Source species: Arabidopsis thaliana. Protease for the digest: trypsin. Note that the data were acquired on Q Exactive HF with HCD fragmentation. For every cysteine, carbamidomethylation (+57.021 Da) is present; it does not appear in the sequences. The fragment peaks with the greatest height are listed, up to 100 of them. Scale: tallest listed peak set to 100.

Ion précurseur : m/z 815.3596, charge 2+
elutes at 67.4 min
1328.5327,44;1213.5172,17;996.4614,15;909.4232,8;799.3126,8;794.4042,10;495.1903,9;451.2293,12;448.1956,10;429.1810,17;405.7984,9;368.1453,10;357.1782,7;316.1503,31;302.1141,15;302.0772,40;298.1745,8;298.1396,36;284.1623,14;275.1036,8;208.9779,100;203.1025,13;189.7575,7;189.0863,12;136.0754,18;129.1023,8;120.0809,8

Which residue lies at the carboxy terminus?
Arginine (R)

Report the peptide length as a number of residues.
The peptide has 14 residues.

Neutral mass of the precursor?
It comes to 1628.705 Da, via (m/z − 1.00728) × 2.

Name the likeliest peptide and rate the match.
STIDGCSDTELFER, probability 99%

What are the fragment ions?
1328.5327 y11
1213.5172 y10
996.4614 y8
284.1623 b3-H2O
189.0863 b2
451.2293 y3
794.4042 y6
909.4232 y7
120.0809 F immonium

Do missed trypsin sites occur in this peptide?
It has none.